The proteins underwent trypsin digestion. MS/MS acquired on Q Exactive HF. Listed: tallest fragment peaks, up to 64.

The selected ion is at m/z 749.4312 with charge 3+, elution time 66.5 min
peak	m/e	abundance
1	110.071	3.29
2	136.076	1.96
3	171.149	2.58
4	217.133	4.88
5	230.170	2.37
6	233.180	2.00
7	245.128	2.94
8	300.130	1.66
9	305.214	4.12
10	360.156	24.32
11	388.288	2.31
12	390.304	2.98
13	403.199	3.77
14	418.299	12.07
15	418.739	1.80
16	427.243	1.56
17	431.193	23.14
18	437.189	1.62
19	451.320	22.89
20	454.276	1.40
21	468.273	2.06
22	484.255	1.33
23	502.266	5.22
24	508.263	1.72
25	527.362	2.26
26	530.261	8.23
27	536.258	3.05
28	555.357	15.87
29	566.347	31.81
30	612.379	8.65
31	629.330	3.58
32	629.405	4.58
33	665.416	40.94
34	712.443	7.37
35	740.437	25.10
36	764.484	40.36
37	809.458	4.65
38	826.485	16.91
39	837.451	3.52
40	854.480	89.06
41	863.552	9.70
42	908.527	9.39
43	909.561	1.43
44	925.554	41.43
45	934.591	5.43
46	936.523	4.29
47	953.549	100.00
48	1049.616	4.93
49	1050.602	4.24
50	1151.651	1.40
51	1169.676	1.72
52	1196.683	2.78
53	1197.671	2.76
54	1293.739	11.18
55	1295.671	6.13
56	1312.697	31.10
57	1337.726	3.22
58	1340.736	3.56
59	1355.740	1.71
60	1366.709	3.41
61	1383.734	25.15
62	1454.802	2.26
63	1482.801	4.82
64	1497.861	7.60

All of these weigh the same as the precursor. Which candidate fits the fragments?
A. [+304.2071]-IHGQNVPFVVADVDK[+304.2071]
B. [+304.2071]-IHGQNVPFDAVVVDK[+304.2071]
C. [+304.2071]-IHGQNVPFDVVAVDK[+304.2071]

B

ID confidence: high
Fragment annotation:
110.071,imm(H)
217.133,PF-CO internal
245.128,PF internal
300.130,GQN internal
305.214,intact tag
360.156,PFD internal
390.304,a1
418.299,b1
418.739,b5-H2O²⁺
431.193,PFDA internal
437.189,HGQN internal
451.320,y1
468.273,b6-H2O²⁺
527.362,a2
530.261,PFDAV internal
555.357,b2
566.347,y2
612.379,b3
629.330,PFDAVV internal
665.416,y3
712.443,a4
740.437,b4
764.484,y4
826.485,a5
837.451,b5-NH3
854.480,b5
863.552,y5
925.554,a6
934.591,y6
936.523,b6-NH3
953.549,b6
1049.616,y7
1050.602,b7
1169.676,a8
1196.683,y8
1197.671,b8
1293.739,y9
1295.671,b9-NH3
1312.697,b9
1355.740,a10
1366.709,b10-NH3
1383.734,b10
1454.802,a11
1482.801,b11